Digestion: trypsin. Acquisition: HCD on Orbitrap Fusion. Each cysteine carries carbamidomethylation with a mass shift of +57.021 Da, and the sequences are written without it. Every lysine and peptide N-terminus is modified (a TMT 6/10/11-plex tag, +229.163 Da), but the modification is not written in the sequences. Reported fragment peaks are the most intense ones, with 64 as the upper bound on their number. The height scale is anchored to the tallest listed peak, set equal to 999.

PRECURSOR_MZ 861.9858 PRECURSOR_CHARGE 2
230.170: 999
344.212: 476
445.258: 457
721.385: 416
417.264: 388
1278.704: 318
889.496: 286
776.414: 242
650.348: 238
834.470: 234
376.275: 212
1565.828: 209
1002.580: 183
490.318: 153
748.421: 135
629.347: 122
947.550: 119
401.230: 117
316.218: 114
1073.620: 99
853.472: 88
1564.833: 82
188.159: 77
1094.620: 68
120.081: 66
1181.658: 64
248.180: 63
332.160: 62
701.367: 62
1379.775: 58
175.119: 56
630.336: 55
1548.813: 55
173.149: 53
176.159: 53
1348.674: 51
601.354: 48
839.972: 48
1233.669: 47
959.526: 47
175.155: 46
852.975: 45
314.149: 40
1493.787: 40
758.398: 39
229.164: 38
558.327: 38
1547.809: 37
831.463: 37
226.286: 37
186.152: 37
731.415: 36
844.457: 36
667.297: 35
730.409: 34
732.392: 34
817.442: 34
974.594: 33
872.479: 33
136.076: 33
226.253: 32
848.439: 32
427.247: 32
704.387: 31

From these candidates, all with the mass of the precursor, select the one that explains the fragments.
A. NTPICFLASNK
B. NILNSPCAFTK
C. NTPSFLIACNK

C, that is, NTPSFLIACNK. Matched b and y fragment ions: 8 for A, 3 for B and 16 for C.

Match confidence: 99%
What each peak is:
m/z 120.081: imm(F)
m/z 230.170: tag ion
m/z 314.149: PSF-H2O internal
m/z 316.218: a1
m/z 332.160: PSF internal
m/z 344.212: b1
m/z 376.275: y1
m/z 417.264: a2
m/z 427.247: b2-H2O
m/z 445.258: b2
m/z 490.318: y2
m/z 558.327: PSFLI internal
m/z 601.354: a4
m/z 629.347: b4
m/z 650.348: y3
m/z 721.385: y4
m/z 748.421: a5
m/z 758.398: b5-H2O
m/z 776.414: b5
m/z 817.442: y5-NH3
m/z 834.470: y5
m/z 852.975: precursor-H2O^2
m/z 853.472: precursor-NH3^2
m/z 889.496: b6
m/z 947.550: y6
m/z 1002.580: b7
m/z 1073.620: b8
m/z 1094.620: y7
m/z 1181.658: y8
m/z 1278.704: y9